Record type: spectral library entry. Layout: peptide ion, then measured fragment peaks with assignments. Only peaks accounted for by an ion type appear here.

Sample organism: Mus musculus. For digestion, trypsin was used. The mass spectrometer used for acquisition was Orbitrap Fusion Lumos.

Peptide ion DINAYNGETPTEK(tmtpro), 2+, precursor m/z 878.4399
[
136.0755 (0.140) = Imm-Y
158.0921 (0.094) = int(NA-CO)
172.0716 (0.040) = int(NG)
186.0871 (0.139) = int(NA)
201.1230 (0.373) = a2
228.1341 (0.035) = int(IN)
229.1180 (0.234) = b2
278.1131 (0.053) = int(YN)
301.1140 (0.061) = int(NGE)
305.2141 (0.080) = whole tag
325.1504 (0.040) = b3-H2O
343.1611 (0.567) = b3
349.1502 (0.078) = int(NAY)
386.2032 (0.039) = a4
414.1981 (0.317) = b4
451.3194 (0.362) = y1
464.1772 (0.042) = int(YNGE)
580.3616 (0.200) = y2
681.4090 (0.130) = y3
760.4519 (0.074) = y4-H2O
778.4618 (1.000) = y4
861.4957 (0.039) = y5-H2O
1008.5510 (0.035) = y6
1047.5591 (0.035) = y7-H2O
1065.5717 (0.140) = y7
1179.6140 (0.099) = y8
1342.6770 (0.034) = y9
]
How sure: secure